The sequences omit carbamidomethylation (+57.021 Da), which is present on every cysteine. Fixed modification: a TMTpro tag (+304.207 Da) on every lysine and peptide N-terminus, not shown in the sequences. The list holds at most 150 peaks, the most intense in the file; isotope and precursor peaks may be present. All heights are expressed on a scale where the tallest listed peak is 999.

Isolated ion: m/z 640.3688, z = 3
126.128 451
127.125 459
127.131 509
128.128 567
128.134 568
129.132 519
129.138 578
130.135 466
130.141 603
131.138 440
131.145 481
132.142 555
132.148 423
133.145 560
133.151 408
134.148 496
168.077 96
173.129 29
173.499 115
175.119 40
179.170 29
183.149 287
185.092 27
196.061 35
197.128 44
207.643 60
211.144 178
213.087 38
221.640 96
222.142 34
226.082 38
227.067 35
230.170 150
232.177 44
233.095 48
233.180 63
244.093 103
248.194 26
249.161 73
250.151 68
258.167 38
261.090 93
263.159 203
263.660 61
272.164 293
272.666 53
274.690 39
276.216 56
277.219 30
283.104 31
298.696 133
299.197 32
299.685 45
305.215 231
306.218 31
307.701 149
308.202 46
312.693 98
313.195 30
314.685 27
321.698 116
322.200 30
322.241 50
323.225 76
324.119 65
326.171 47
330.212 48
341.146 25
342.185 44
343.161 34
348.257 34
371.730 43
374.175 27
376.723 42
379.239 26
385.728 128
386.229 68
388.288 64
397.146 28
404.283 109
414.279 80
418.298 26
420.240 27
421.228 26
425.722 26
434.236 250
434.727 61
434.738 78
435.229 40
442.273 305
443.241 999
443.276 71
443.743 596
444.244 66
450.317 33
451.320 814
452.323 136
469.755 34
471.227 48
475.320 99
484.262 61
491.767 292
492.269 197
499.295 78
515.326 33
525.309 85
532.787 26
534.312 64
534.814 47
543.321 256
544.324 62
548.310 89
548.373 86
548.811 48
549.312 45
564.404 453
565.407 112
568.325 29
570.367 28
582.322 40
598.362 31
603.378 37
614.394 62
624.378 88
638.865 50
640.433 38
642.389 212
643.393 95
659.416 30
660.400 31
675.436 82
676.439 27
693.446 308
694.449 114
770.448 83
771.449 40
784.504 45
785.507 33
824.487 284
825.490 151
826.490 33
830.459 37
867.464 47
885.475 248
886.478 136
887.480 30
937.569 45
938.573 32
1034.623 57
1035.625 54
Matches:
1. HTVQDPLMELK	very strong
Modifications: only the fixed ones
Formula: C73[13C]14H145N17[15N]4O24S
Mass error: +0.1 ppm
Intensity explained: 85%
Bond coverage: 10 of 10
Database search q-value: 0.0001
Observed mass: 1918.085 Da
Order not shown by the fragments: none
Marked peaks:
126.128  reporter ion
127.125  reporter ion
127.131  reporter ion
128.128  reporter ion
128.134  reporter ion
129.132  reporter ion
129.138  reporter ion
130.135  reporter ion
130.141  reporter ion
131.138  reporter ion
131.145  reporter ion
132.142  reporter ion
132.148  reporter ion
133.145  reporter ion
133.151  reporter ion
134.148  reporter ion
183.149  int(PL-CO)
185.092  int(DP-CO)
211.144  int(PL)
213.087  int(DP)
221.640  b1^2+
222.142  b1^2+ isotope
233.095  int(ME-CO)
244.093  int(QD)
261.090  int(ME)
263.159  b2-H2O^2+
263.660  b2-H2O^2+ isotope
272.164  b2^2+
272.666  b2^2+ isotope
305.215  whole tag
306.218  whole tag isotope
312.693  b3-H2O^2+
313.195  b3-H2O^2+ isotope
321.698  b3^2+
322.200  b3^2+ isotope
326.171  int(DPL)
341.146  int(QDP)
342.185  int(PLM)
343.161  int(VQD)
374.175  int(LME)
376.723  b4-H2O^2+
385.728  b4^2+
386.229  b4^2+ isotope
414.279  a1
434.236  b5-H2O^2+
434.727  b5-NH3^2+
434.738  b5-H2O^2+ isotope
435.229  b5-NH3^2+ isotope
442.273  b1
443.241  b5^2+
443.276  b1 isotope
443.743  b5^2+ isotope
444.244  b5^2+ 2nd isotope
451.320  y1
452.323  y1 isotope
471.227  int(PLME)
491.767  b6^2+
492.269  b6^2+ isotope
515.326  a2
525.309  b2-H2O
543.321  b2
544.324  b2 isotope
548.310  b7^2+
548.811  b7^2+ isotope
549.312  b7^2+ 2nd isotope
564.404  y2
565.407  y2 isotope
614.394  a3
624.378  b3-H2O
642.389  b3
643.393  b3 isotope
675.436  y3-H2O
676.439  y3-H2O isotope
693.446  y3
694.449  y3 isotope
770.448  b4
771.449  b4 isotope
824.487  y4
825.490  y4 isotope
826.490  y4 2nd isotope
867.464  b5-H2O
885.475  b5
886.478  b5 isotope
887.480  b5 2nd isotope
937.569  y5
938.573  y5 isotope
1034.623  y6
1035.625  y6 isotope

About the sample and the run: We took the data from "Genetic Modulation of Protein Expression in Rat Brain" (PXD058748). The sample is from Rattus norvegicus. Digested with trypsin. Fragmentation was carried out by HCD, with Orbitrap Fusion as the instrument.